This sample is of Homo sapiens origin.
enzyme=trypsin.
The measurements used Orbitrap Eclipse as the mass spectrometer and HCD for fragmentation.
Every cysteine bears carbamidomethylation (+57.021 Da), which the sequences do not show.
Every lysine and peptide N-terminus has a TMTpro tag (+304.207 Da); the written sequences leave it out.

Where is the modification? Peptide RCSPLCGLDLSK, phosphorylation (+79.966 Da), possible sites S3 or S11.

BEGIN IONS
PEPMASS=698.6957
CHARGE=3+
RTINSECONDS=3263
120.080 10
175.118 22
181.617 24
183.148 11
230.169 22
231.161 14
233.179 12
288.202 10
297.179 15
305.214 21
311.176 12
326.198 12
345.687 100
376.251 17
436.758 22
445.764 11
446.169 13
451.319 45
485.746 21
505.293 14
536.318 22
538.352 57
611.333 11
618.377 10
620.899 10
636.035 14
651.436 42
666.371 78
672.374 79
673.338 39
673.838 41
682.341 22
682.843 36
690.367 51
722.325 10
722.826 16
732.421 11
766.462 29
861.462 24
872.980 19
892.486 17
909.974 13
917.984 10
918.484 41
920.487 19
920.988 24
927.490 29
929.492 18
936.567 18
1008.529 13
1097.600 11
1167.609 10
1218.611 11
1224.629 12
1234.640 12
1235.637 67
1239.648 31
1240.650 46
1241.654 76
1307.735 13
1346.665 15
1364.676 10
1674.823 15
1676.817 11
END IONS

The residue carrying it is S3: RCS[Phospho]PLCGLDLSK. Judged by y2 at 538.352, y3 at 651.436 and y4 at 766.462, the fit is to S3 and not to S11.

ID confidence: very strong, 99%
Identified fragments: b3-H3PO4++ = 345.687; y2 = 538.352; b3-H3PO4 = 690.367; y1 = 451.319; y3 = 651.436; b9-H3PO4++ M+1 = 673.838; b9-H3PO4++ = 673.338; y4 = 766.462; cleaved tag = 305.214; y6 = 936.567; b9++ M+1 = 722.826; b1++ = 231.161; internal-CGLD = 446.169; b2++ = 311.176; b9++ = 722.325